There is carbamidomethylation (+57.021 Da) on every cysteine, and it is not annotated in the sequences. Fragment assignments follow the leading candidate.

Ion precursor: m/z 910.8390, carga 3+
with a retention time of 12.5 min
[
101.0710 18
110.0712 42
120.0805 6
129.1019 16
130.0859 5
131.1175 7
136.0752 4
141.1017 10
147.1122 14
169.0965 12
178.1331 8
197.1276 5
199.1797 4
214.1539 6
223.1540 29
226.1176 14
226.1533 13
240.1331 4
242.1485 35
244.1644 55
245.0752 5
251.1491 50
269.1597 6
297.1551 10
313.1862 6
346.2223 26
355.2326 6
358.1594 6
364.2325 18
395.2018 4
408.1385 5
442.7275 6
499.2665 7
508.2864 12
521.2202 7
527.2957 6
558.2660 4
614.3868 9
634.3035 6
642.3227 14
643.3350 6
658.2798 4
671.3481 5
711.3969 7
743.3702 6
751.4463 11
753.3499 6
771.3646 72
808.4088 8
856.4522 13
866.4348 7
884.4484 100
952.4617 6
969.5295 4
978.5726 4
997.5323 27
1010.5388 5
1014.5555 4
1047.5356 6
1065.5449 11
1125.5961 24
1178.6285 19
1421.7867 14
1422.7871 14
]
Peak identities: 244.1644 [y2], 251.1491 [b2], 110.0712 [imm(H)], 223.1540 [a2], 346.2223 [b3-H2O], 101.0710 [imm(Q)], 364.2325 [b3], 129.1019 [y1-H2O], 1422.7871 [y14 iso1], 1421.7867 [y14], 147.1122 [y1], 226.1176 [int PAG], 226.1533 [y2-H2O], 751.4463 [y7], 297.1551 [int APAG], 614.3868 [y6], 866.4348 [b16-H2O²⁺], 711.3969 [y14²⁺], 313.1862 [int QLA], 355.2326 [int ILQ], 120.0805 [imm(F)], 358.1594 [int DEI], 130.0859 [y1-NH3], 395.2018 [int LHGS], 978.5726 [y9], 558.2660 [int PAGAFN], 240.1331 [int APA]
Shortlist:
1. HLICDEILQLAPAGAFNLHGSLLPK selected as M+3 (good)
Molecular formula: C124H199N33O34S; Theoretical neutral mass: 2726.4578 Da; Backbone bonds with an ion: 8 of 24; Order not fixed by the main ion series: H1-L2, C4-A11, P12-F16, N17-L18, G20-L23

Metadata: enzyme=trypsin. Fragment spectra were generated by HCD and measured on Q Exactive.